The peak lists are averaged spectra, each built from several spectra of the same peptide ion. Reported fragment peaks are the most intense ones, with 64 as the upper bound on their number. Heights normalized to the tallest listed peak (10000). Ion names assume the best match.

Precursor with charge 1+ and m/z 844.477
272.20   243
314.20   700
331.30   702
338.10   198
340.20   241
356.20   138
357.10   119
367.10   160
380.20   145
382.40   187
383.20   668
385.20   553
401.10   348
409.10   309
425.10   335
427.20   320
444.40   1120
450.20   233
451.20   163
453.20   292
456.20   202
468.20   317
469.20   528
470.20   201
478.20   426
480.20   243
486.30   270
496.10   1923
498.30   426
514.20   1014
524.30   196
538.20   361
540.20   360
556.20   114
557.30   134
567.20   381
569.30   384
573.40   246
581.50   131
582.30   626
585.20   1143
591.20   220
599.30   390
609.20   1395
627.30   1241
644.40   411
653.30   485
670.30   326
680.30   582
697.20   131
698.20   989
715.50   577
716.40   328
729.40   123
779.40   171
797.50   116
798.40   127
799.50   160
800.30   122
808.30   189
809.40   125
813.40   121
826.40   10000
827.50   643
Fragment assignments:
444.40,y4
496.10,b5-H2O
514.20,b5
609.20,b6-H2O
627.30,b6
698.20,b7
826.40,precursor-H2O
Top candidate: EAAEILAK (firm, 99%)
Monoisotopic mass: 843.4702 Da; Backbone bonds with an ion: 4 of 7; Protein match: Pyruvate dehydrogenase E1 component (aceE, P0AFG8)

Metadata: Sample: Escherichia coli. Fragmentation by CID. Fragment masses are of low resolution, good to about 0.5 m/z.